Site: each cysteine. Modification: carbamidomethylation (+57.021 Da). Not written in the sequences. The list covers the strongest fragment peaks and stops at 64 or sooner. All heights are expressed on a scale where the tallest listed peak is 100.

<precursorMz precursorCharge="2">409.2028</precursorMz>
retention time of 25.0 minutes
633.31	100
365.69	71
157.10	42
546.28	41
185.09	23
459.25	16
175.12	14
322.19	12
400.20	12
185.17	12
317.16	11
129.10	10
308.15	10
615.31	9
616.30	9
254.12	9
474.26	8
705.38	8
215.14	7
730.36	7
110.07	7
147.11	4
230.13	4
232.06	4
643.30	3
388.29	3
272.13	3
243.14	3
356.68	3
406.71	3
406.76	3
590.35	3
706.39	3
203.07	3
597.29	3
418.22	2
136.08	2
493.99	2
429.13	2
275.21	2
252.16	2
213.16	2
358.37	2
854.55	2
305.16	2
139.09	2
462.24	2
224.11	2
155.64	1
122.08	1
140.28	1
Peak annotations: y1 175.12, y2 322.19, y3 459.25, y4 546.28, y5 633.31, y5^2+ 317.16, y6 730.36, y6^2+ 365.69, b2 185.09, b3 272.13, y2-NH3 305.16, y5-H2O 615.31, y5-NH3 616.30, y5-H2O^2+ 308.15, y6-H2O^2+ 356.68, b3-H2O 254.12, a2 157.10, p-H2O^2+ 400.20, imm(H) 110.07
Interpretation: SPSSHFR, probability 99%
Modifications: none | Molecular formula: C35H52N12O11 | Calculated mass: 816.3879 Da | Mass error: +3.9 ppm | Intensity explained: 78% | Bond coverage: 6 of 6 | Source protein: Protocadherin beta-16 (PCDHB16, Q9NRJ7) | Residues: 173-179 | Taxon: Homo sapiens | Observed mass: 816.391 Da | Order taken from the database: none

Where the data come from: The sample was prepared from Homo sapiens. The data were collected using HCD fragmentation.